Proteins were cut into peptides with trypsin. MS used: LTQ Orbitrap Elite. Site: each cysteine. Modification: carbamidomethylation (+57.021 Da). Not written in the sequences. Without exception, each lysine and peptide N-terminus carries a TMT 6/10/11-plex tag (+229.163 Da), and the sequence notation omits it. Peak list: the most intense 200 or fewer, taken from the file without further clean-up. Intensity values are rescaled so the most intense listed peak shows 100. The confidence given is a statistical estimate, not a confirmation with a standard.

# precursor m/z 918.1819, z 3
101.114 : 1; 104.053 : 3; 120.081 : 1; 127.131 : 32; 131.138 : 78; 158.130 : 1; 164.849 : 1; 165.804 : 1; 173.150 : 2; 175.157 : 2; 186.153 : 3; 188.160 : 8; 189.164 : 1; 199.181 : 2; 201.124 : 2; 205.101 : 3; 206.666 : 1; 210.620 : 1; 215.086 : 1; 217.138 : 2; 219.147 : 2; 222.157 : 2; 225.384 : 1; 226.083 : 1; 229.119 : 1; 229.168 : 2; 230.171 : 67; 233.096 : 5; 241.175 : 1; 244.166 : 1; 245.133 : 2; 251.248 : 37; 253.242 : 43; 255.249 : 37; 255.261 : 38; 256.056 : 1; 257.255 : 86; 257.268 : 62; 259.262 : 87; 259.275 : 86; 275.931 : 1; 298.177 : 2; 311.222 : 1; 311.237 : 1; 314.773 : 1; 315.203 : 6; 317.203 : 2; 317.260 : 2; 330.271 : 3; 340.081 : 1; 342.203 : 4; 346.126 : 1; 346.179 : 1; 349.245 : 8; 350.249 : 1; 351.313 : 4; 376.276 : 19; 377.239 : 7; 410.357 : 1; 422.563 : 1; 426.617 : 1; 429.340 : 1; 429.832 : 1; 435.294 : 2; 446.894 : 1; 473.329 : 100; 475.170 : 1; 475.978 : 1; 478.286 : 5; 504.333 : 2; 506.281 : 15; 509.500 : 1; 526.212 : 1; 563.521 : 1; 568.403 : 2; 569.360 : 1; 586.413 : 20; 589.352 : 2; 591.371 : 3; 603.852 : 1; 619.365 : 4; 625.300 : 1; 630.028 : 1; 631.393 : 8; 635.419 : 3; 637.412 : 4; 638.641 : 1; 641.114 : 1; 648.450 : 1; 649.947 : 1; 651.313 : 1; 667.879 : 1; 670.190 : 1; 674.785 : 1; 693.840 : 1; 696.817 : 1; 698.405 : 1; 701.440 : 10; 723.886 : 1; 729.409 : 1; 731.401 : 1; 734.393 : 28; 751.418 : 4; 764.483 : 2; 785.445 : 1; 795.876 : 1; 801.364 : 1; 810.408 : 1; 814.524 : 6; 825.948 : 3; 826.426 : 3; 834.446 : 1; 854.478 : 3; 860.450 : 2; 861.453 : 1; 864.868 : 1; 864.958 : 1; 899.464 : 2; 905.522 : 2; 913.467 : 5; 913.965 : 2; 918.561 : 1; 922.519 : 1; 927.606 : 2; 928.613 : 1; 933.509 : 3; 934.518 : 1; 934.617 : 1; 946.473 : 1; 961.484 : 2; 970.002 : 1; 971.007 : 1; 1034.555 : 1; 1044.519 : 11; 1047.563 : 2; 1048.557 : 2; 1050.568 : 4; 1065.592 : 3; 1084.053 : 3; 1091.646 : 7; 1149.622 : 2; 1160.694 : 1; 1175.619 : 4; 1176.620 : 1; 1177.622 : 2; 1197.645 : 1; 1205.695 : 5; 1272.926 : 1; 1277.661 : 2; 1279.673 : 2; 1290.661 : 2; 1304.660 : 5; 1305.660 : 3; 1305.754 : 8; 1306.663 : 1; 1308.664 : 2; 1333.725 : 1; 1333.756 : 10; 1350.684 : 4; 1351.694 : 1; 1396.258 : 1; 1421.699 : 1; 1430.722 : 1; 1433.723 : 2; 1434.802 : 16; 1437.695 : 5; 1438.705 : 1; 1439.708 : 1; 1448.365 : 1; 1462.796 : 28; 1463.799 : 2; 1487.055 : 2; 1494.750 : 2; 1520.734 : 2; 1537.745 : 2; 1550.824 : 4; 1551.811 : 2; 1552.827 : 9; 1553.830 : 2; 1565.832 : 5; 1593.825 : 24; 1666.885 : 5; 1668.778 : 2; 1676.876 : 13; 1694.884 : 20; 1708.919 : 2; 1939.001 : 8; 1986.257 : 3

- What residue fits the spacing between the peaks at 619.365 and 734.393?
  Gap of 115.028 observed, consistent with residue mass 115.027 for aspartate (D).

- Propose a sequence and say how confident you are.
  FELDKNQEMTMLLDIPK
Match confidence: 0.99

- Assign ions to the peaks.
  376.28 → y1
473.33 → y2
586.41 → y3
701.44 → y4
814.52 → y5
927.61 → y6
377.24 → b1
506.28 → b2
619.37 → b3
734.39 → b4
1091.65 → b5
1205.70 → b6
1333.76 → b7
1462.80 → b8
1593.83 → b9
1694.88 → b10
913.47 → b11(2+)
1939.00 → b12
970.00 → b12(2+)
568.40 → y3-18
1676.88 → b10-18
349.25 → a1
478.29 → a2
591.37 → a3
1305.75 → a7
1434.80 → a8
1565.83 → a9
1666.89 → a10
342.20 → internal LLD
346.18 → internal TML
729.41 → internal KNQE
104.05 → M immonium
120.08 → F immonium
230.17 → intact tag
127.13 → tag reporter
131.14 → tag reporter
350.25 → a1 M+1
913.97 → b11(2+) M+1
928.61 → y6 M+1
1463.80 → b8 M+1